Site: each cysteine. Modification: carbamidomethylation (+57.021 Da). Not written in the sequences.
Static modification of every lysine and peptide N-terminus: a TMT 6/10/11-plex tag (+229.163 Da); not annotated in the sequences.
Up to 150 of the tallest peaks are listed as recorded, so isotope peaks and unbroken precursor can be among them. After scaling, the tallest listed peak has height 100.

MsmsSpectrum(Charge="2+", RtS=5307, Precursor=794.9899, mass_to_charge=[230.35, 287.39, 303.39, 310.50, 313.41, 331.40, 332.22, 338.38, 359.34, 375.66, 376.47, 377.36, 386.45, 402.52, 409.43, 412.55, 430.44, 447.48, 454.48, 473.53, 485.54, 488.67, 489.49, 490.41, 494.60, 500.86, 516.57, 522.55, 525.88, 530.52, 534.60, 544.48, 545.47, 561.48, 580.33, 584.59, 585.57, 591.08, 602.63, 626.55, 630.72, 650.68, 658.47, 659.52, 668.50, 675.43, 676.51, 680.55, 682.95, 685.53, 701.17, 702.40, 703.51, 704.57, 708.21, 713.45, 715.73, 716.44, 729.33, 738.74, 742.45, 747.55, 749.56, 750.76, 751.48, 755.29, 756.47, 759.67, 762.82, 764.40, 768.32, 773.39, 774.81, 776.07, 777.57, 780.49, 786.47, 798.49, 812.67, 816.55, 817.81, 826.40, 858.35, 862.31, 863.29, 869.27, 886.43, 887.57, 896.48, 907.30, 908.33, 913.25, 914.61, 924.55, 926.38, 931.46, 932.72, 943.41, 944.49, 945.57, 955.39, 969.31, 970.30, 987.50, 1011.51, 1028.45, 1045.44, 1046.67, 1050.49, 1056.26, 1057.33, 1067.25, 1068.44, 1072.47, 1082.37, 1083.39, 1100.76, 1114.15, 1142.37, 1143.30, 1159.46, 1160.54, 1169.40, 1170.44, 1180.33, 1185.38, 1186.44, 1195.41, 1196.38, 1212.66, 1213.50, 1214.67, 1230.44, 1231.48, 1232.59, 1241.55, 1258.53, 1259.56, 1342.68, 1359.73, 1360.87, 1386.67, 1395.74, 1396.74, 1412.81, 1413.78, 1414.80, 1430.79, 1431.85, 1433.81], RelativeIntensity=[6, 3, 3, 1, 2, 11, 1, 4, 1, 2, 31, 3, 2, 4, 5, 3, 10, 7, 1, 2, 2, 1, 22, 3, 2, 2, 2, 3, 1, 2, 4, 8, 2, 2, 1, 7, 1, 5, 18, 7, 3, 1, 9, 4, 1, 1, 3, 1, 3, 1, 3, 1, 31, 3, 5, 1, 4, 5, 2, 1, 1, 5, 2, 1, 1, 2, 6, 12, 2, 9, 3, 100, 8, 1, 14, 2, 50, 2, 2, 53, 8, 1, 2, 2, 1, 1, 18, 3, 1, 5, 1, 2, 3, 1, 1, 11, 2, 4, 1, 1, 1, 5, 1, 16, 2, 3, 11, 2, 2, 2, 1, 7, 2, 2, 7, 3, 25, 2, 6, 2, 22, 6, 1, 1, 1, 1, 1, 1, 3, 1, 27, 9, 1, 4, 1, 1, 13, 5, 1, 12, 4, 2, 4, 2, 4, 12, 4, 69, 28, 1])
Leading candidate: TVNNDITLLK
Confidence in the match: 99%
Calculated mass: 1587.9602 Da
Precursor error: +3.2 ppm
Peptide ends: one end was not made by the enzyme
Order taken from the database: none
Peak identities:
y(1)	376.47
y(2)	489.49
y(3)	602.63
y(4)	703.51
y(5)	816.55
y(6)	931.46
y(7)	1045.44
y(8)	1159.46
y(9)	1258.53
b(1)	331.40
b(2)	430.44
b(3)	544.48
b(4)	658.47
b(5)	773.39
b(6)	886.43
b(7)	987.50
b(8)	1100.76
b(9)	1213.50
y(6)-NH3	914.61
b(5)-H2O	755.29
b(5)-NH3	756.47
y(1) isotope	377.36
y(2) isotope	490.41
b(3) isotope	545.47
b(4) isotope	659.52
y(4) isotope	704.57
b(6) isotope	887.57
y(8) isotope	1160.54
b(9) isotope	1214.67
y(9) isotope	1259.56

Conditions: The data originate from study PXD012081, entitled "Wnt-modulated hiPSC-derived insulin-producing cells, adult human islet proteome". Sample species: Homo sapiens. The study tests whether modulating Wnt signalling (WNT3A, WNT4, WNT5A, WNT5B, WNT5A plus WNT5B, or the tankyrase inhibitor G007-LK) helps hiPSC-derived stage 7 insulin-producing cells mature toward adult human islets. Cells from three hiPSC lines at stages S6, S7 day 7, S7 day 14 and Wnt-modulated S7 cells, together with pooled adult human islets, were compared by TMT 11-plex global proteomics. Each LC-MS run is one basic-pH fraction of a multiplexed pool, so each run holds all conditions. Sample conditions: run type: fraction series; material: hiPSC-derived pancreatic endocrine cells and adult pancreatic islets (mixed in TMT pool); extract: basic pH reversed-phase peptide fraction. Proteolysis was carried out with trypsin. Which instrument and fragmentation? Orbitrap Fusion and CID. MS2 resolution: low (0.5 m/z tolerance).